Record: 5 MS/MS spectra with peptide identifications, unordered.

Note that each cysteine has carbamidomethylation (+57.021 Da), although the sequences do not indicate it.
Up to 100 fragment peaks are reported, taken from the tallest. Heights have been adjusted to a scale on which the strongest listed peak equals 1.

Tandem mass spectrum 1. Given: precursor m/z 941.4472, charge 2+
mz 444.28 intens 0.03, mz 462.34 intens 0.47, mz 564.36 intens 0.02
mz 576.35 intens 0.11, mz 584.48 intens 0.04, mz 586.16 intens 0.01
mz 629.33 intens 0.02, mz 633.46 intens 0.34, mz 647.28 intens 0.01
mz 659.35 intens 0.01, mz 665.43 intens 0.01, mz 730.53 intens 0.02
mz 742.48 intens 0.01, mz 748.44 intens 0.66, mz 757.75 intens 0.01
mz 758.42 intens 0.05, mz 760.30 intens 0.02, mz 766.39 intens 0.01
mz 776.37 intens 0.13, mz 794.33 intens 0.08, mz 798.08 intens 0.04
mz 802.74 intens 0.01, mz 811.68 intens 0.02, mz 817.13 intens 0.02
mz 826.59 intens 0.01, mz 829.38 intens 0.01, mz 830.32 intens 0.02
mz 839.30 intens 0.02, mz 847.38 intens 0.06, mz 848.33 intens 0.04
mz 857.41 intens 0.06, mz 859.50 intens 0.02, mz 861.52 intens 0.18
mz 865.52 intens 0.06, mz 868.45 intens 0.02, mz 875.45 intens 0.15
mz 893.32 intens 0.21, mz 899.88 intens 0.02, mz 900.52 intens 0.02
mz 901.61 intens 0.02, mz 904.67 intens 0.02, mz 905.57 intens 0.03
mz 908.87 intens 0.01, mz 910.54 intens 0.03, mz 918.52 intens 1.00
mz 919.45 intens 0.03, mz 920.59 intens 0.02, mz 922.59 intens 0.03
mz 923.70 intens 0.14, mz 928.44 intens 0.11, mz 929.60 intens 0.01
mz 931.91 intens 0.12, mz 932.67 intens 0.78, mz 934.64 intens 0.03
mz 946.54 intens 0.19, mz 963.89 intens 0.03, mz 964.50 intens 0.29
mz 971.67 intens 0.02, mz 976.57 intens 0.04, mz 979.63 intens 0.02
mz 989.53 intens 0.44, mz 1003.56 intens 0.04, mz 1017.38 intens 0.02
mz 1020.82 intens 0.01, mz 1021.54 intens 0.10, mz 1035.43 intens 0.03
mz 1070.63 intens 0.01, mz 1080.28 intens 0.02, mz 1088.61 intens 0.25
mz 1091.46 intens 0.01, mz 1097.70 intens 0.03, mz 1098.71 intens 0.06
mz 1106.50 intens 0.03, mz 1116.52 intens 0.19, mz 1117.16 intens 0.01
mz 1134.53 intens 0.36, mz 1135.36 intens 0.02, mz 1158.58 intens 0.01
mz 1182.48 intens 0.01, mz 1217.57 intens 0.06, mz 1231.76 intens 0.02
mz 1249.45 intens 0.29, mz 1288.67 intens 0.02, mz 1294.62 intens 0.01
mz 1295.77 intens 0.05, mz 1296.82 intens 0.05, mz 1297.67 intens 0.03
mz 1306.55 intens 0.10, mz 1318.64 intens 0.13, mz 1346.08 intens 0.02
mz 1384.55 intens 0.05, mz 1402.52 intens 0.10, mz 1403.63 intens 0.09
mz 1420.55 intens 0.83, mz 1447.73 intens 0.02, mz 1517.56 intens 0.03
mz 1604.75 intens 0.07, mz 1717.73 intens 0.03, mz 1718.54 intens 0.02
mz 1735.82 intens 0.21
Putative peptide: VSTFETEVAGLDGNPSMK
Confidence: 99%
Close rivals: none
Formula: C80H128N20O30S
Order not fixed by the main ion series: V1-T3
Peak assignments: [(444.28, "y(4)-H2O"), (462.34, "y(4)"), (576.35, "y(5)"), (633.46, "y(6)"), (748.44, "y(7)"), (776.37, "b(7)-H2O"), (794.33, "b(7)"), (798.08, "y(15)(2+)"), (861.52, "y(8)"), (865.52, "a(8)"), (875.45, "b(8)-H2O"), (893.32, "b(8)"), (918.52, "y(9)"), (919.45, "y(9)+i"), (932.67, "precursor-H2O(2+)"), (946.54, "b(9)-H2O"), (964.50, "b(9)"), (989.53, "y(10)"), (1003.56, "b(10)-H2O"), (1021.54, "b(10)"), (1088.61, "y(11)"), (1116.52, "b(11)-H2O"), (1134.53, "b(11)"), (1135.36, "b(11)+i"), (1217.57, "y(12)"), (1249.45, "b(12)"), (1306.55, "b(13)"), (1318.64, "y(13)"), (1402.52, "b(14)-H2O"), (1420.55, "b(14)"), (1447.73, "y(14)"), (1517.56, "b(15)"), (1604.75, "b(16)"), (1717.73, "b(17)-H2O"), (1718.54, "b(17)-H2O+i"), (1735.82, "b(17)")]

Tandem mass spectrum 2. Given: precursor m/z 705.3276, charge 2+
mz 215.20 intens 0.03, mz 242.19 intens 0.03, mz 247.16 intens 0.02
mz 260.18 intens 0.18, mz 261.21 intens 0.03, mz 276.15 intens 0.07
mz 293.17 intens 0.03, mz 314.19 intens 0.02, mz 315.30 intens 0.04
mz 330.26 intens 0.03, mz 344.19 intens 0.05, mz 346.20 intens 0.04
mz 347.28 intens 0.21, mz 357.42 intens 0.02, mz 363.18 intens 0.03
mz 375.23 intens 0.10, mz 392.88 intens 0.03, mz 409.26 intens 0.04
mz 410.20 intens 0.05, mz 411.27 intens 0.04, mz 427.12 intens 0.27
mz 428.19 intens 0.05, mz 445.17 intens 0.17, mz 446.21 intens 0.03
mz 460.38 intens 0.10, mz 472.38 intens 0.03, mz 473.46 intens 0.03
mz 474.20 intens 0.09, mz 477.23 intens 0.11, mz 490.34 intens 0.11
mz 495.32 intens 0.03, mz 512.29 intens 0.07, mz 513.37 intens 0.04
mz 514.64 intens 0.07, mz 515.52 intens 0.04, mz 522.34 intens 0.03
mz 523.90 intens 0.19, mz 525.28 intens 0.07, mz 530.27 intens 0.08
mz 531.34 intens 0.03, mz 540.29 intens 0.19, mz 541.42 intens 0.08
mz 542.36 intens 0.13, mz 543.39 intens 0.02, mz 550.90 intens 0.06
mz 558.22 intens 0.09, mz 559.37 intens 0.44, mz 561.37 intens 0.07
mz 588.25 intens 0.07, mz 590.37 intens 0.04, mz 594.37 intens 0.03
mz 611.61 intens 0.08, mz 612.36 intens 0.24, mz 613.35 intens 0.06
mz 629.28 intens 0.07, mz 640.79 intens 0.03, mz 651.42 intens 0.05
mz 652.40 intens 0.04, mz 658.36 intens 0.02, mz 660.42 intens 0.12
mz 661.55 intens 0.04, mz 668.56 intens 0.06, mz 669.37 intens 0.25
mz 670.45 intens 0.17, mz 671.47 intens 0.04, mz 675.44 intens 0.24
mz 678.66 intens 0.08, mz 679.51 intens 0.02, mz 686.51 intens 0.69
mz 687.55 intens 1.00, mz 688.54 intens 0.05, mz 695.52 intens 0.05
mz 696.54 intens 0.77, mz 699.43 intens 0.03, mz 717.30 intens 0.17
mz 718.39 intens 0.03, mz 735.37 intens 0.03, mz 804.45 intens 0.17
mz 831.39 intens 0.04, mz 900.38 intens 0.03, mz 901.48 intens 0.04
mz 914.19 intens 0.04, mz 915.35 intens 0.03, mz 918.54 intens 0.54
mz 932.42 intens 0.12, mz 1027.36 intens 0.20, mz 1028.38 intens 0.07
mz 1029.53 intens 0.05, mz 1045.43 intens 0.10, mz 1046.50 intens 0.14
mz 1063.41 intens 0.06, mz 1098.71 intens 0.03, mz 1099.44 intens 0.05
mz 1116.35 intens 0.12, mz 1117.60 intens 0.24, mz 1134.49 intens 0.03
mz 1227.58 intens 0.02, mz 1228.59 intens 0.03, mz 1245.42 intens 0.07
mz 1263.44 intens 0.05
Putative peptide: EYAQNENTLAEK
Confidence: 99%
Close rivals: none
Formula: C59H92N16O24
Order not fixed by the main ion series: E1-Y2, E11-K12
Peak assignments: [(293.17, "b(2)"), (330.26, "y(3)-NH3"), (346.20, "b(3)-H2O"), (347.28, "y(3)"), (460.38, "y(4)"), (474.20, "b(4)-H2O"), (523.90, "y(9)(2+)"), (559.37, "y(10)(2+)"), (561.37, "y(5)"), (588.25, "b(5)-H2O"), (658.36, "y(6)-NH3"), (675.44, "y(6)"), (696.54, "precursor-H2O(2+)"), (717.30, "b(6)-H2O"), (735.37, "b(6)"), (804.45, "y(7)"), (831.39, "b(7)-H2O"), (901.48, "y(8)-NH3"), (918.54, "y(8)"), (932.42, "b(8)-H2O"), (1045.43, "b(9)-H2O"), (1046.50, "y(9) or b(9)-NH3"), (1117.60, "y(10)"), (1134.49, "b(10)")]

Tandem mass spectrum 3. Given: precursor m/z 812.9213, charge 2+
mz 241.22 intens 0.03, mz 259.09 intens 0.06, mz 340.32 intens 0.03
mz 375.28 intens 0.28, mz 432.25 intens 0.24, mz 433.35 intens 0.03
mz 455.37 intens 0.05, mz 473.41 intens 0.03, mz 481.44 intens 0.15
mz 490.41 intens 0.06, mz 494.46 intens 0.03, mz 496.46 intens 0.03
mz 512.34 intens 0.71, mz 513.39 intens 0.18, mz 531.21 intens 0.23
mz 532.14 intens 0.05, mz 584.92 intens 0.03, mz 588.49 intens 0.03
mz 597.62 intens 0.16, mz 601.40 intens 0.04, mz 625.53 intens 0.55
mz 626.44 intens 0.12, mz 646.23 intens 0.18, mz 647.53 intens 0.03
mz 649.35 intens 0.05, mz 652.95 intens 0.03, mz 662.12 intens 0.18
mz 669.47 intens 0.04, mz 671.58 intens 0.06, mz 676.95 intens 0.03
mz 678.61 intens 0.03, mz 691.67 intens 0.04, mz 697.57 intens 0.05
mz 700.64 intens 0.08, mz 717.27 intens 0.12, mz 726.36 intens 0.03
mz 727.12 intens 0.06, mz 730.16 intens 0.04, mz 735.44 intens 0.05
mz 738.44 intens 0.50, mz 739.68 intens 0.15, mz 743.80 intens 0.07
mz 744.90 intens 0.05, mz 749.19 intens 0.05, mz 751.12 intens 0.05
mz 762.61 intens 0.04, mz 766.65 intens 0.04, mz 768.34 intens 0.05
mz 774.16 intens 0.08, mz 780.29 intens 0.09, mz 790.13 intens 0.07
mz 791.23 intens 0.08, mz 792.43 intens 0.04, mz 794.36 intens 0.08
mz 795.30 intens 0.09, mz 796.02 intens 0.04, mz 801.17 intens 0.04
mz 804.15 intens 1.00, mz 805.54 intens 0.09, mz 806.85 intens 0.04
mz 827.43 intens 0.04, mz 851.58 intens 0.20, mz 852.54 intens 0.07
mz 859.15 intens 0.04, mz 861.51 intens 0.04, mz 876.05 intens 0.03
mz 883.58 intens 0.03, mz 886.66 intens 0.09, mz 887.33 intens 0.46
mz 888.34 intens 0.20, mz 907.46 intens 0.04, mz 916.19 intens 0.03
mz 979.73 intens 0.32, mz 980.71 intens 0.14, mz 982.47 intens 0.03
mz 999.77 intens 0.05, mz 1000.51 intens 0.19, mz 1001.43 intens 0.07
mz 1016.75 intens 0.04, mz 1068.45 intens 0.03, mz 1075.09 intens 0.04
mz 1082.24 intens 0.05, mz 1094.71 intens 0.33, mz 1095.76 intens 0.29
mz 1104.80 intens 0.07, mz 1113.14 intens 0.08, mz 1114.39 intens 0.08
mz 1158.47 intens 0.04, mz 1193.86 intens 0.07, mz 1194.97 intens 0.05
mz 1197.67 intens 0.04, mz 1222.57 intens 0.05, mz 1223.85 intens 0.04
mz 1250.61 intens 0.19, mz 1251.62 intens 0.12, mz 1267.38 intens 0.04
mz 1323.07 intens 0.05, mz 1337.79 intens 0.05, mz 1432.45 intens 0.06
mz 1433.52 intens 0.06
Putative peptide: (ac)-MEEADRILIHSLR
Confidence: 99%
Close rivals: none
Formula: C69H117N21O22S
Order not fixed by the main ion series: M1-E2, A4-R6, L12-R13
Peak assignments: [(375.28, "y(3)"), (432.25, "b(3)"), (433.35, "b(3)+i"), (512.34, "y(4)"), (513.39, "y(4)+i"), (597.62, "y(10)(2+)"), (625.53, "y(5)"), (626.44, "y(5)+i"), (662.12, "y(11)(2+)"), (738.44, "y(6)"), (804.15, "precursor-H2O(2+)"), (851.58, "y(7)"), (852.54, "y(7)+i"), (887.33, "b(7)"), (888.34, "b(7)+i"), (982.47, "b(8)-H2O"), (1000.51, "b(8)"), (1001.43, "b(8)+i"), (1250.61, "b(10)"), (1251.62, "b(10)+i"), (1337.79, "b(11)")]

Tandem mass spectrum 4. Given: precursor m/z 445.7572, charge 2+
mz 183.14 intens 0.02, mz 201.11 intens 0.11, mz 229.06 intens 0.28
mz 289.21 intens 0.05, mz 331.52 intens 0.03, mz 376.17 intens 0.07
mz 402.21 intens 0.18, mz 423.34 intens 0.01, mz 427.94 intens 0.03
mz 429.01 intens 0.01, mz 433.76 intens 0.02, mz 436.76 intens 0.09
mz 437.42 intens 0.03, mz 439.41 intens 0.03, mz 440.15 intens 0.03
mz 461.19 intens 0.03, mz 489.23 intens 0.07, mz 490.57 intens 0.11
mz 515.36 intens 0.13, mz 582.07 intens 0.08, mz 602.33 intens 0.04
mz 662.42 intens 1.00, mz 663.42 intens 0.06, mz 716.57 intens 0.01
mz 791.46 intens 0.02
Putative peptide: VEFIINR
Confidence: 95%
Close rivals: none
Formula: C41H67N11O11
Order not fixed by the main ion series: N6-R7
Peak assignments: [(201.11, "a(2)"), (229.06, "b(2)"), (289.21, "y(2)"), (376.17, "b(3)"), (402.21, "y(3)"), (436.76, "precursor-H2O(2+)"), (461.19, "a(4)"), (489.23, "b(4)"), (515.36, "y(4)"), (602.33, "b(5)"), (662.42, "y(5)"), (663.42, "y(5)+i"), (791.46, "y(6)")]

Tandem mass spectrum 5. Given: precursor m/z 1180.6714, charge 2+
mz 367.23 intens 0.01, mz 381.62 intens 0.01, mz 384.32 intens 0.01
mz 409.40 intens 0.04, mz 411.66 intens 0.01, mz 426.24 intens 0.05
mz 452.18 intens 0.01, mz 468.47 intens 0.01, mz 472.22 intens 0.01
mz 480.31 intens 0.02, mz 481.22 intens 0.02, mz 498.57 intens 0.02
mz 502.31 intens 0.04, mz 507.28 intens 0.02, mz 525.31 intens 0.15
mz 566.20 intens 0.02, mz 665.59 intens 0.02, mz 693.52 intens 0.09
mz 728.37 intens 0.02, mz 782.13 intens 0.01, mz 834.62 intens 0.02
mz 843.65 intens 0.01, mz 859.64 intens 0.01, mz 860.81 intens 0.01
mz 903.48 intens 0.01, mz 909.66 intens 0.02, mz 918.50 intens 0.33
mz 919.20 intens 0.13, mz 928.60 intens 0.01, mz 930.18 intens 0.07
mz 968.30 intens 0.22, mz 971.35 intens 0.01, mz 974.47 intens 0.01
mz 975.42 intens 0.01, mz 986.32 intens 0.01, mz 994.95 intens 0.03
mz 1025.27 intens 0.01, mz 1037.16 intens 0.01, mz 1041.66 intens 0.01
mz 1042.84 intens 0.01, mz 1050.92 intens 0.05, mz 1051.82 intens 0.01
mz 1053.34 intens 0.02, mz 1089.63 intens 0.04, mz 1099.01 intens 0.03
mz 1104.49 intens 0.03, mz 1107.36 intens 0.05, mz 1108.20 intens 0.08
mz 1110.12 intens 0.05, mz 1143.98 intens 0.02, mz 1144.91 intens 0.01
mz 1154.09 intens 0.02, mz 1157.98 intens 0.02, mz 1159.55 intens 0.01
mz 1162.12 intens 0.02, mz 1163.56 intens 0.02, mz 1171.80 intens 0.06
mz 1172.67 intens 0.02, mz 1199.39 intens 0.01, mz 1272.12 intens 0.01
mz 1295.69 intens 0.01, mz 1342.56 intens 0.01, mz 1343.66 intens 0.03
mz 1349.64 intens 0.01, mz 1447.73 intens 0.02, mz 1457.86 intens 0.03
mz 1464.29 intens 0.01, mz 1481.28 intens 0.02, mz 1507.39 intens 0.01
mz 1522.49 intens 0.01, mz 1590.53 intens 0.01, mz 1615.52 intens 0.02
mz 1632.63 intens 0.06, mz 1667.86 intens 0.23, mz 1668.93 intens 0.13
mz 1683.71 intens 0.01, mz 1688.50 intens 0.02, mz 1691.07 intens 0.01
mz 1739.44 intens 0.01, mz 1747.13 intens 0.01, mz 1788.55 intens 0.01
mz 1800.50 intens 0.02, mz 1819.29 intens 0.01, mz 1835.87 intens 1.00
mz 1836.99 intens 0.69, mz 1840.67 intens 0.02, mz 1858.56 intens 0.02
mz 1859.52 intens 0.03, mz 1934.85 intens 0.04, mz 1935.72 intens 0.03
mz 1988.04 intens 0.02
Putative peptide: AALGIVPAPLDAQQTADLIELIK
Confidence: 99%
Close rivals: none
Formula: C107H182N26O33
Order not fixed by the main ion series: A1-I5, P7-A8, P9-L10, D11-A12, Q13-D17, L21-K23
Peak assignments: [(426.24, "b(5)"), (502.31, "y(4)"), (525.31, "b(6)"), (665.59, "a(8)"), (693.52, "b(8)"), (834.62, "y(15)(2+)"), (918.50, "y(17)(2+)"), (968.30, "y(18)(2+)"), (1089.63, "b(12)"), (1171.80, "precursor-H2O(2+)"), (1457.86, "y(13)"), (1632.63, "b(17)"), (1667.86, "y(15)"), (1668.93, "y(15)+i"), (1835.87, "y(17)"), (1836.99, "y(17)+i"), (1988.04, "b(20)")]

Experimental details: Cleaved with trypsin. Data were collected with CID fragmentation on LTQ Orbitrap. Fragment masses are of low resolution, good to about 0.5 m/z.